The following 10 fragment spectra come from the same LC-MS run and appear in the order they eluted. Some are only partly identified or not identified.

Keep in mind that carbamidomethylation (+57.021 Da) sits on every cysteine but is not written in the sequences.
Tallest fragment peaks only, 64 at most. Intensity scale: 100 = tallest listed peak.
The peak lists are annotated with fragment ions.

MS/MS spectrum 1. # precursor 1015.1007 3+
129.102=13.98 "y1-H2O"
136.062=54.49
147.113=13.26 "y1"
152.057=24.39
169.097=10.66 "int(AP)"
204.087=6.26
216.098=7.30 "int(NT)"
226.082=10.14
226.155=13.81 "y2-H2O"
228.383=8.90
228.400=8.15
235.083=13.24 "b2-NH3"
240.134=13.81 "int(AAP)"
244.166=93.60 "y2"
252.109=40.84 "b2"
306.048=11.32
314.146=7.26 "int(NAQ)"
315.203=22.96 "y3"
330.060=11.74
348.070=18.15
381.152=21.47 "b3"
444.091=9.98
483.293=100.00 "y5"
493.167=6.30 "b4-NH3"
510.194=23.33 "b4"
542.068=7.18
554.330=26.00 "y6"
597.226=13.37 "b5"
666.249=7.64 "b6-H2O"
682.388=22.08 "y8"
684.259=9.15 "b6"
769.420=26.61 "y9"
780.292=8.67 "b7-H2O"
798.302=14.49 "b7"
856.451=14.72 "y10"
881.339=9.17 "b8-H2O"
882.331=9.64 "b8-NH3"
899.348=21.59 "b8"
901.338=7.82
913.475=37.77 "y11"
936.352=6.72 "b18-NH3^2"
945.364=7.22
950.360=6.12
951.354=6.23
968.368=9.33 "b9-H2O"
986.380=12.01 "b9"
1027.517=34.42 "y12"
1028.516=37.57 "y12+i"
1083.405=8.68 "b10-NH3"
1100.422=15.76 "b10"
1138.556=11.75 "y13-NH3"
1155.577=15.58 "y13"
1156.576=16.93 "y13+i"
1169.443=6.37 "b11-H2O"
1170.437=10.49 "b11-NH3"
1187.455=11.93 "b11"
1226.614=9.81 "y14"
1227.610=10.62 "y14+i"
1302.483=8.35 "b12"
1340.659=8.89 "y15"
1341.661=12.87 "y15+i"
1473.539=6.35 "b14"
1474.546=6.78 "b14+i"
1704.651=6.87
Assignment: NHEESSNTSNSN[Deamidated]GNTENAQNGSSGAAPAAPK
Posterior probability: 0.95
Precursor mass error: +0.6 ppm
Bond coverage: 25 of 30
Measured neutral mass: 3042.280 Da
Residues whose order the peaks leave open: N1-H2, G13-N14, T15-E16, G24-A25, P27-A28

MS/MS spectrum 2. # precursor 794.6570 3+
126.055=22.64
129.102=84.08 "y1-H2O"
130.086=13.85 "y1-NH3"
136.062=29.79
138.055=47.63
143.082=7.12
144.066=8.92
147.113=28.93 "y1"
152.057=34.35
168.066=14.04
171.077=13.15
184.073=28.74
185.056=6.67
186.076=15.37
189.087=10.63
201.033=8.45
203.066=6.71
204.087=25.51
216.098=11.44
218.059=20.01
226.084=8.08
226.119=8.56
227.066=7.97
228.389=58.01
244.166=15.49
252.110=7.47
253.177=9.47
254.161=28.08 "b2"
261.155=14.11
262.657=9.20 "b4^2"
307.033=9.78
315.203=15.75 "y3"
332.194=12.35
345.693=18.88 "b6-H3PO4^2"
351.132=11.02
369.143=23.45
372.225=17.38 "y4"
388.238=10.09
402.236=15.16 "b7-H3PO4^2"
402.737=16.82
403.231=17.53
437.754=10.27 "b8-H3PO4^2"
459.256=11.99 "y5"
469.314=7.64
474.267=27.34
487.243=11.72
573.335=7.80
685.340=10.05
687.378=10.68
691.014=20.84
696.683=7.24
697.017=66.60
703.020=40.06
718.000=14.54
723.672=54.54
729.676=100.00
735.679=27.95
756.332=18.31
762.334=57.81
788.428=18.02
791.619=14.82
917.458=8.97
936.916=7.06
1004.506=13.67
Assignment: RPNRPS[Phospho]IAS[Phospho]NNS[Phospho]SSSQSGPAK
Posterior probability: 0.15
Alternative assignments: RPNRPS[Phospho]IASNNS[Phospho]S[Phospho]SSQSGPAK - 0.10; RPNRPS[Phospho]IASNNS[Phospho]SS[Phospho]SQSGPAK - 0.10; RPNRPS[Phospho]IAS[Phospho]NNSS[Phospho]SSQSGPAK - 0.10
Measured neutral mass: 2380.949 Da

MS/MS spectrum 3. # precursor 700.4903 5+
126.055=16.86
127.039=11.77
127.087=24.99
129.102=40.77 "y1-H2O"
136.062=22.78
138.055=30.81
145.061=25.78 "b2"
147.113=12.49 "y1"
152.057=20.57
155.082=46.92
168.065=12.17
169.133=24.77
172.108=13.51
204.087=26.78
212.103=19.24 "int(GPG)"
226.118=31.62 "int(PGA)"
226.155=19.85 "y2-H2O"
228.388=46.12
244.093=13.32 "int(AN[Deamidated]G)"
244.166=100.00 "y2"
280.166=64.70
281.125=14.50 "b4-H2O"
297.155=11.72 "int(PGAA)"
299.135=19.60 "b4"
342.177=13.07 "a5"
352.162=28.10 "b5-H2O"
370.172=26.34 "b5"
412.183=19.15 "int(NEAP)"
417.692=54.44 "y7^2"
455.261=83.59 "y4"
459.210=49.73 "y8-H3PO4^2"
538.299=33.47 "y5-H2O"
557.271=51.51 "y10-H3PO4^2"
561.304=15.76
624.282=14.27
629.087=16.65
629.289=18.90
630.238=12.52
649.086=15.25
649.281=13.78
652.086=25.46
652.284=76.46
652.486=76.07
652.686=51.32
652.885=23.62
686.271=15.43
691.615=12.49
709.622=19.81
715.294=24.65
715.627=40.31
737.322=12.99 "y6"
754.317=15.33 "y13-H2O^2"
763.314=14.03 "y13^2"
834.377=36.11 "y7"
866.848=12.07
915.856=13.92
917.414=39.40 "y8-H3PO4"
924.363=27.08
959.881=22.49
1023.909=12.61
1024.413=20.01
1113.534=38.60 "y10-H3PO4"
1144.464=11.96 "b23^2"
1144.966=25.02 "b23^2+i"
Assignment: SGPGAAN[Deamidated]GNHDGHDDAKNQENEAPVT[Phospho]PT[Phospho]TPNPK
Posterior probability: 0.50
Alternative assignments: SGPGAANGNHDGHDDAKN[Deamidated]QENEAPVT[Phospho]PT[Phospho]TPNPK - 0.10; SGPGAANGNHDGHDDAKNQENEAPVT[Phospho]PTT[Phospho]PNPK with an M+1 precursor - 0.10; SGPGAANGN[Deamidated]HDGHDDAKNQENEAPVT[Phospho]PT[Phospho]TPNPK - 0.10
Measured neutral mass: 3497.415 Da

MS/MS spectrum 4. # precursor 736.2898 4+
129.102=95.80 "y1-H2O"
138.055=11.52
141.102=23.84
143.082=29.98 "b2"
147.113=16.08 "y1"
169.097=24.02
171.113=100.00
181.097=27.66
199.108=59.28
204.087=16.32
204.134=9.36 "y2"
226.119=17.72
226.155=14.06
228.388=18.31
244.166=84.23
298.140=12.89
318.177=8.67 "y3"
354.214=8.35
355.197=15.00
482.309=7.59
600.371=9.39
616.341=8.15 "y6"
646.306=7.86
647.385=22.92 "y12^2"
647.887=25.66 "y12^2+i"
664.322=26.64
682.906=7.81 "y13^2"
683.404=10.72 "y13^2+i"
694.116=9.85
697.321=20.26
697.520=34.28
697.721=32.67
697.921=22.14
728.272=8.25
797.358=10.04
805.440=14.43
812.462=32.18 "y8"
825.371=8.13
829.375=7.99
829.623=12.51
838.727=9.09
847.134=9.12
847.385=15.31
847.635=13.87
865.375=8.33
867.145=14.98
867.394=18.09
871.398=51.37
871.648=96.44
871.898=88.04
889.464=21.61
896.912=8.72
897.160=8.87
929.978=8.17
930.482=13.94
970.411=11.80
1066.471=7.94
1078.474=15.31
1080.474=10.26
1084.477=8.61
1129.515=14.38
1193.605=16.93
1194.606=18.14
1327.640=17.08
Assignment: AAES[Phospho]SDDDS[Phospho]S[Phospho]EDEAPQKKPVAQVNGK
Posterior probability: 0.25
Alternative assignments: AAES[Phospho]S[Phospho]DDDSS[Phospho]EDEAPQKKPVAQVNGK - 0.20; AAES[Phospho]S[Phospho]DDDS[Phospho]SEDEAPQKKPVAQVNGK - 0.20; AAESS[Phospho]DDDS[Phospho]S[Phospho]EDEAPQKKPVAQVNGK - 0.20
Measured neutral mass: 2941.130 Da

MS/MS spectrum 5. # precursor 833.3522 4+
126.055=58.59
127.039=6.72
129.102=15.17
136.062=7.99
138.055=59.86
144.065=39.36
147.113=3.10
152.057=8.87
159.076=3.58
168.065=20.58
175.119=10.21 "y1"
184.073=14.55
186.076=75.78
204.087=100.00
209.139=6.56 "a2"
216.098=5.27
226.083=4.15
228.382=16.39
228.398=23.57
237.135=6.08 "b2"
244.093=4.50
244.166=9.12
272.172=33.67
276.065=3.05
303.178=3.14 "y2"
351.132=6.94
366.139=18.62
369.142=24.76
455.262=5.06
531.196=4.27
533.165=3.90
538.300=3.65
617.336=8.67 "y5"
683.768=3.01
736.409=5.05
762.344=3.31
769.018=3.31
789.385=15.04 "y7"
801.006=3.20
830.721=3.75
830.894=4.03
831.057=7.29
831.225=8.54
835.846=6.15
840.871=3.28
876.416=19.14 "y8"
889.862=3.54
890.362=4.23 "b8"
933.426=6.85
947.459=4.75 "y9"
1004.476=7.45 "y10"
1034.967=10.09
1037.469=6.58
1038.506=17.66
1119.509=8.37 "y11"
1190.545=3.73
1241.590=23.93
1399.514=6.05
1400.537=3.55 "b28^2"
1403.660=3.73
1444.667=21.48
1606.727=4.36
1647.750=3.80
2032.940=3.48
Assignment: HVPSSSKS[Phospho]PS[Phospho]PTPSASANETTDGASGDSQVQR with an M+1 precursor
Posterior probability: 0.15
Alternative assignments: HVPS[Phospho]SSKSPS[Phospho]PTPSASANETTDGASGDSQVQR with an M+1 precursor - 0.05; HVPSS[Phospho]SKSPS[Phospho]PTPSASANETTDGASGDSQVQR with an M+1 precursor - 0.05; HVPSSS[Phospho]KSPS[Phospho]PTPSASANETTDGASGDSQVQR with an M+1 precursor - 0.05
Measured neutral mass: 3329.380 Da (M+1 peak)

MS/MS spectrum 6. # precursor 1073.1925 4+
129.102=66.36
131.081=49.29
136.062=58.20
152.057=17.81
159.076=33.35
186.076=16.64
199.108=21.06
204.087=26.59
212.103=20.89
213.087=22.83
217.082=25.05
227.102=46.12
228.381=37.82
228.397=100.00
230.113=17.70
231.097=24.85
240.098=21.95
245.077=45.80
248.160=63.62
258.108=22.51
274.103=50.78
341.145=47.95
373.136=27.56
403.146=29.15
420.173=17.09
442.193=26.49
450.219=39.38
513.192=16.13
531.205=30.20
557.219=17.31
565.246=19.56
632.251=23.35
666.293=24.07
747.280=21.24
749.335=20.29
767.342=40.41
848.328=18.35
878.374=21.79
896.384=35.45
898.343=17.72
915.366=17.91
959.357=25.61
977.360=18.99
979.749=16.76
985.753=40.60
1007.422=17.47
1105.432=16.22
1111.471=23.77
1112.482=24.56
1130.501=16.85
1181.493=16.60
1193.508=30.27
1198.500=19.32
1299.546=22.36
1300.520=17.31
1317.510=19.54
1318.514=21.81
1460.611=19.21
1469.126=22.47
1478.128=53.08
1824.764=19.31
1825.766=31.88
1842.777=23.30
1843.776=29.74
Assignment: unidentified
Measured neutral mass: 4288.741 Da

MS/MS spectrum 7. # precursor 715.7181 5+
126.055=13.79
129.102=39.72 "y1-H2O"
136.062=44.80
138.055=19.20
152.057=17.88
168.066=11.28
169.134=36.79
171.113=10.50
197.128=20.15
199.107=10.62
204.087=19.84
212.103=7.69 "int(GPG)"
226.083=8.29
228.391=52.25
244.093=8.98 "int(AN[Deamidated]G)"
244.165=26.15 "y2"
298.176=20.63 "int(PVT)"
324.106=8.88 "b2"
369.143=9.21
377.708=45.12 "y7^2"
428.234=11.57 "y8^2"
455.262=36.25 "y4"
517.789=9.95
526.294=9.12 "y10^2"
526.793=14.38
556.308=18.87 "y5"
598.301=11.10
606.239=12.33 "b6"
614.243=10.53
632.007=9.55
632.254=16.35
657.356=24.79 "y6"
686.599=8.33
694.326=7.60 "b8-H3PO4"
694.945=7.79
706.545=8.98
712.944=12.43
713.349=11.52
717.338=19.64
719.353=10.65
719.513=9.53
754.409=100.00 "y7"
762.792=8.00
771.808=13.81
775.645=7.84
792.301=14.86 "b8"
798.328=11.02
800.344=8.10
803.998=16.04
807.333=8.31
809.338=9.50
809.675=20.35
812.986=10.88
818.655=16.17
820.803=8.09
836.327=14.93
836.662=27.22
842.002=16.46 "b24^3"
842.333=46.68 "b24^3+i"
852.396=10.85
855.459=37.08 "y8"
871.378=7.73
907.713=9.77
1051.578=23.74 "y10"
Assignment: RS[Phospho]GPGAAN[Deamidated]GNHDGHDDAKNQENEAPVTPTTPNPK
Posterior probability: 0.90
Precursor mass error: +1.0 ppm
Bond coverage: 10 of 33
Measured neutral mass: 3573.554 Da
Residues whose order the peaks leave open: R1-S2, G3-A6, A7-N8, G9-A24, P25-V26, P31-N32, P33-K34

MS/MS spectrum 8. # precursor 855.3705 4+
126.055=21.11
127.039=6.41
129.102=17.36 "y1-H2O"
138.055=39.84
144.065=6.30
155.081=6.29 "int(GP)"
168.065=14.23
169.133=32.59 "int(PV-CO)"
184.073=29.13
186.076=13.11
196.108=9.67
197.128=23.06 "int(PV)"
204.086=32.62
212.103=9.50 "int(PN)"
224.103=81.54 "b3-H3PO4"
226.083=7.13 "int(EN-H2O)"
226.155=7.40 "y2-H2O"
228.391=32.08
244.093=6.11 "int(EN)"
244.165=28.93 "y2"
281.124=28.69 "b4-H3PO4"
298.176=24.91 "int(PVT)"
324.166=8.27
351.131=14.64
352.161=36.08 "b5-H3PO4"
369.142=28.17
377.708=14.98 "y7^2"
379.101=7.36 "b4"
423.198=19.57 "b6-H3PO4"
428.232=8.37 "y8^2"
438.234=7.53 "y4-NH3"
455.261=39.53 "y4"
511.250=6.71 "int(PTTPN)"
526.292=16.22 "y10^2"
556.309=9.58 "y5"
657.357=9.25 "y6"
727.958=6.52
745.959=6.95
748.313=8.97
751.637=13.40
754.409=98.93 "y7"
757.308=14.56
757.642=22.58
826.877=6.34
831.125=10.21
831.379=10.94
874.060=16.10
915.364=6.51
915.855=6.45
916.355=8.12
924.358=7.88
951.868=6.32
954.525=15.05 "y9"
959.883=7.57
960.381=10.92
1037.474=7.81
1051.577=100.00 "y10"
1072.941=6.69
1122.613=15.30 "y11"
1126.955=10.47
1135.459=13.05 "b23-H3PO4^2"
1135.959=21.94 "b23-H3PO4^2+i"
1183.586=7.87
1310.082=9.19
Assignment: S[Phospho]GPGAAN[Deamidated]GNHDGHDDAKNQENEAPVTPTTPNPK
Posterior probability: 0.45
Alternative assignments: S[Phospho]GPGAANGNHDGHDDAKN[Deamidated]QENEAPVTPTTPNPK - 0.20; S[Phospho]GPGAANGNHDGHDDAKNQEN[Deamidated]EAPVTPTTPNPK - 0.15; S[Phospho]GPGAANGN[Deamidated]HDGHDDAKNQENEAPVTPTTPNPK - 0.10
Measured neutral mass: 3417.453 Da

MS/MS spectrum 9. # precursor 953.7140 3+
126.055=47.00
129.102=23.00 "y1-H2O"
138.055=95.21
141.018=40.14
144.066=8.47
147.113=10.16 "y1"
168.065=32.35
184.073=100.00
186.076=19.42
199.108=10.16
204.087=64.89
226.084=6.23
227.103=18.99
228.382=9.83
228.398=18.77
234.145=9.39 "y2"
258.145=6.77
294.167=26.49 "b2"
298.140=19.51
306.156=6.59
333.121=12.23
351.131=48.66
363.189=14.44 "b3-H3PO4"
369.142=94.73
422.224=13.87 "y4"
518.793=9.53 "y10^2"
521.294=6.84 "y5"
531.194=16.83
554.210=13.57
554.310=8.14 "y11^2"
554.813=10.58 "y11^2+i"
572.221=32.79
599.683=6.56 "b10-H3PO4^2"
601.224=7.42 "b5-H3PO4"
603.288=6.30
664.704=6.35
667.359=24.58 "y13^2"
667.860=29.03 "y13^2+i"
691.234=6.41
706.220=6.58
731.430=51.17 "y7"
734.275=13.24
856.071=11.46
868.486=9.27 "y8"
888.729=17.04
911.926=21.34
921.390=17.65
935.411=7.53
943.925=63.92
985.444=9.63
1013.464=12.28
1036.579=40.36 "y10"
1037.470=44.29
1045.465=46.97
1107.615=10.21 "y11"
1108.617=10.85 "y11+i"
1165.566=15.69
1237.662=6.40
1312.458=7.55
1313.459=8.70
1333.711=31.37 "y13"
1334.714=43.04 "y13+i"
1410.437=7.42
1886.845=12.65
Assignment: RHS[Phospho]S[Phospho]AS[Phospho]GDEEETPEAPAHPLVSTSK
Posterior probability: 0.90
Precursor mass error: +0.1 ppm
Bond coverage: 10 of 24
Measured neutral mass: 2858.120 Da
Residues whose order the peaks leave open: R1-H2, S3-T12, P13-E14, P16-A17, P19-L20, S22-T23

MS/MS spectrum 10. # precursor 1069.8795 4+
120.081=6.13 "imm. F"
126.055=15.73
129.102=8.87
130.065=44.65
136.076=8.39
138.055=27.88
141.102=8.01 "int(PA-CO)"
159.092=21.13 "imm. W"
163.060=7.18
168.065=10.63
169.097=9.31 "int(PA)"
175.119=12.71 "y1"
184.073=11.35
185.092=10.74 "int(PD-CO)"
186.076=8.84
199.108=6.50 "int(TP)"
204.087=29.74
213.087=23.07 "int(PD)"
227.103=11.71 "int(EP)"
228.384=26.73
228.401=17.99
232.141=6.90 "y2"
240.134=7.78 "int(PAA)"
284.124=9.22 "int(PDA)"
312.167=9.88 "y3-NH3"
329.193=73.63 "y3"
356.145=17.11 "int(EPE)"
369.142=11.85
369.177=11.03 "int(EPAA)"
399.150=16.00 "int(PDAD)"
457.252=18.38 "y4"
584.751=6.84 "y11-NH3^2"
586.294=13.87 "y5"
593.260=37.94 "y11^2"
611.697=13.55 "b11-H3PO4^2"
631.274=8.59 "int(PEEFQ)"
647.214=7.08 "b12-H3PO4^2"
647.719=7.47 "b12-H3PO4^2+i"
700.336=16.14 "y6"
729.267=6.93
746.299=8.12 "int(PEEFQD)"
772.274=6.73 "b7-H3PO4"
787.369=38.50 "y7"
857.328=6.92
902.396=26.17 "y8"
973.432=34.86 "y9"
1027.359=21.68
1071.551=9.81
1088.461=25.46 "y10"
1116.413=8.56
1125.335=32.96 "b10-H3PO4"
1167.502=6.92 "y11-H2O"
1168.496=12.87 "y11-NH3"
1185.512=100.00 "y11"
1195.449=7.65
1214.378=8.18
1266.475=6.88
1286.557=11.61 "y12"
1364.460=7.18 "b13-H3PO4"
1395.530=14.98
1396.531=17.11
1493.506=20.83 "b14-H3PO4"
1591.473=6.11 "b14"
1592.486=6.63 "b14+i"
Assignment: KNDDDS[Phospho]DGS[Phospho]EPAAEPEEFQDS[Phospho]GEDWTPDADSNEQPGR
Posterior probability: 0.85
Precursor mass error: -0.3 ppm
Bond coverage: 13 of 36
Measured neutral mass: 4275.489 Da
Residues whose order the peaks leave open: K1-E14, P15-W25

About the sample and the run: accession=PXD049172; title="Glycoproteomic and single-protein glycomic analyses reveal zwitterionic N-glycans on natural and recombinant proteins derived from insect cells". The study covers Spodoptera frugiperda and Trichoplusia ni. Qualitative glycoproteomic survey of the native N-glycoproteome of insect cell lines used for recombinant protein production, looking for non-human glycan features such as phosphorylcholine and glucuronic acid. Whole-cell tryptic digests were enriched for glycopeptides by ion-pairing HILIC, and individual fractions were analysed by LC-MS/MS. These runs are fractions of a single pooled Sf9 sample. Digestion of the proteins employed trypsin. Instrument = Orbitrap Exploris 480.